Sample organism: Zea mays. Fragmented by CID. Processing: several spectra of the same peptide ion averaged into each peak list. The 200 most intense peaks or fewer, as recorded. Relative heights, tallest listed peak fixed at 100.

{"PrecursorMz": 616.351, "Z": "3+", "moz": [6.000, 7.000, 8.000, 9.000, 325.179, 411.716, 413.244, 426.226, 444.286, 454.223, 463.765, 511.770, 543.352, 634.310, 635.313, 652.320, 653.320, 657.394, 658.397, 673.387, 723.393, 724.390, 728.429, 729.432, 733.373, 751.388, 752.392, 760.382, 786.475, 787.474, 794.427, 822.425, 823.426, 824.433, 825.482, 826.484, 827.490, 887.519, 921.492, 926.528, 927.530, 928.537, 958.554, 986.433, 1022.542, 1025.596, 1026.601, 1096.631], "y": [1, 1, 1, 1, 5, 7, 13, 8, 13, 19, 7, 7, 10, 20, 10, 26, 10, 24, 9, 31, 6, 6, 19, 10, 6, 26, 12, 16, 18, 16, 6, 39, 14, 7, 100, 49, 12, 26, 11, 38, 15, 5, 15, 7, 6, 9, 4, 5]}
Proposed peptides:
* PGAVEPTVAVTPANVAVVR - high
PTMs: none | Formula: C82H139N23O25 | Monoisotopic mass: 1846.0312 Da | Intensity explained: 79% | Bonds covered: 11 of 18 | Order not fixed by the main ion series: P1-V4, P6-T7, A16-R19
What each peak is:
325.179 b4
413.244 y8++
426.226 a5
444.286 y4
454.223 b5
463.765 y9++
543.352 y5
634.310 b7-H2O
635.313 b7-H2O 13C
652.320 b7
653.320 b7 13C
657.394 y6
658.397 y6 13C
723.393 a8
728.429 y7
729.432 y7 13C
733.373 b8-H2O
751.388 b8
752.392 b8 13C
794.427 a9
822.425 b9
823.426 b9 13C
824.433 b9 13C2
825.482 y8
826.484 y8 13C
827.490 y8 13C2
921.492 b10
926.528 y9
927.530 y9 13C
928.537 y9 13C2
1022.542 b11
1025.596 y10
1026.601 y10 13C
1096.631 y11